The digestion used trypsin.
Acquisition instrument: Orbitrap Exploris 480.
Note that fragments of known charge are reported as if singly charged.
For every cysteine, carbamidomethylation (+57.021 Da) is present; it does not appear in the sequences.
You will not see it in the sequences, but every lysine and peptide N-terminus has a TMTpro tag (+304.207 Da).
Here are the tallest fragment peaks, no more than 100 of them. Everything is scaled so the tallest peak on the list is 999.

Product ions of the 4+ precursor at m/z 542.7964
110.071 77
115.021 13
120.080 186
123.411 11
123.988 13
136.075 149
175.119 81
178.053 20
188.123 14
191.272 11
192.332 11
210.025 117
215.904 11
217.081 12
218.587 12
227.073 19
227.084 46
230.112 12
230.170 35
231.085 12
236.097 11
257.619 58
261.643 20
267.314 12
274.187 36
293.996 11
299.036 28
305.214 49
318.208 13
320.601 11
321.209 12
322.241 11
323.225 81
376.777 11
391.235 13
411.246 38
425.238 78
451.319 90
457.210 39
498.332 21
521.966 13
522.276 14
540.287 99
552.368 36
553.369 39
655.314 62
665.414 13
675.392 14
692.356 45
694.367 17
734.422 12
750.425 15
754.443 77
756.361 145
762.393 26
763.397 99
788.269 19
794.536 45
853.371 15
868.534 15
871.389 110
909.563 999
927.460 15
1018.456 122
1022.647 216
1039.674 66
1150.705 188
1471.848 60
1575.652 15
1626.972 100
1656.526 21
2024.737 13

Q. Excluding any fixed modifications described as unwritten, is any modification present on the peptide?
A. No.

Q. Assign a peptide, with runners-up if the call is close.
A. KGDIQFDTDEHVR
Certainty: 0.99

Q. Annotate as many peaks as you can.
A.
175.119 → y1+
274.187 → y2+
411.246 → y3+
540.287 → y4+
655.314 → y5+
756.361 → y6+
871.389 → y7+
1018.456 → y8+
794.536 → b2+
909.563 → b3+
1022.647 → b4+
1150.705 → b5+
522.276 → y4-H2O+
261.643 → y4-H2O++
853.371 → y7-H2O+
217.081 → DT internal
110.071 → H immonium
120.080 → F immonium
305.214 → cleaved tag

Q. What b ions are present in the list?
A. b2, b3, b4 and b5.

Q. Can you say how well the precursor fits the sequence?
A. m/z (calc) = 542.7952; error = +2.1 ppm.